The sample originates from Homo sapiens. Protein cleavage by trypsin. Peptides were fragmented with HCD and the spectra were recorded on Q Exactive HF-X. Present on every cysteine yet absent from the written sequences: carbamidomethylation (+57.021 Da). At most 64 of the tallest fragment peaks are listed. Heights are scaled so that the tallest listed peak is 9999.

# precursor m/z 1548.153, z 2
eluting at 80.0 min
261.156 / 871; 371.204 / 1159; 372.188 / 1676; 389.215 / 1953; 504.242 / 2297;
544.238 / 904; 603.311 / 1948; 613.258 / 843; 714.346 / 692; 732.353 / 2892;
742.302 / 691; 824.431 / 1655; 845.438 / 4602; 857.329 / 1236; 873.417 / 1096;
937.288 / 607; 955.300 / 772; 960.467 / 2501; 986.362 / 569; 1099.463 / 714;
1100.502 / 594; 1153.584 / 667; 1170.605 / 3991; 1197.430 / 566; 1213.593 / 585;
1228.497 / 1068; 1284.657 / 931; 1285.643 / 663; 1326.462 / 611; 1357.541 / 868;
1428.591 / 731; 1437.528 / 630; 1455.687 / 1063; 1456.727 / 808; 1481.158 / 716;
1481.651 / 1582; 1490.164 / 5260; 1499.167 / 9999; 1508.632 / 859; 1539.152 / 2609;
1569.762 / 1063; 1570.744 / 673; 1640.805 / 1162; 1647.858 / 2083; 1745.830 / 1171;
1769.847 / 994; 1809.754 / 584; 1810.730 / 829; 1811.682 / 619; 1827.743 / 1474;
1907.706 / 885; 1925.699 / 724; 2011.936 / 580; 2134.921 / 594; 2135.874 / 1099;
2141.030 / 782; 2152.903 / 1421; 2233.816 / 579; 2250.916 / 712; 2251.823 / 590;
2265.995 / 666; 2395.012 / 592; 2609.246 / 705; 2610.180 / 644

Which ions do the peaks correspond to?
y2 +NK = 261.156; y3 +Q = 389.215; y4 +D = 504.242; y5 +V = 603.311; y6 +E = 732.353; y7 +I = 845.438; y8 +D = 960.467; y10 +PI = 1170.605; y11 +N = 1284.657; y13 +GN = 1455.687; y14 +N = 1569.762; y15 +A = 1640.805; y16 +E = 1769.847; y18 +LE = 2011.936; y19 +E = 2141.030; b4 = 544.238; b7 +S(+79.97)ED = 955.300; b9 +EL = 1197.430; b10 +E = 1326.462; b15 = 1811.682; b16 +N = 1925.699; b18 +PI = 2135.874; y3-H2O = 371.204; y3-NH3 = 372.188; y6-H2O = 714.346; y10-NH3 = 1153.584; b5-H3PO4 = 613.258; b6-H3PO4 = 742.302; b7-H3PO4 = 857.329; b7-H2O = 937.288; b8-H3PO4 = 986.362; b9-H3PO4 = 1099.463; b10-H3PO4 = 1228.497; b11-H3PO4 = 1357.541; b11-H2O = 1437.528; b12-H3PO4 = 1428.591; b16-H3PO4 = 1827.743; b16-H2O = 1907.706; b19-H3PO4 = 2152.903; b19-NH3 = 2233.816; b20-H3PO4 = 2265.995; b21-H3PO4 = 2395.012; precursor-H3PO4²⁺ = 1499.167; precursor-H2O²⁺ = 1539.152

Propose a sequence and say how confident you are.
- EREES(+79.97)EDELEEANGNNPIDIEVDQNK (confidence 99%)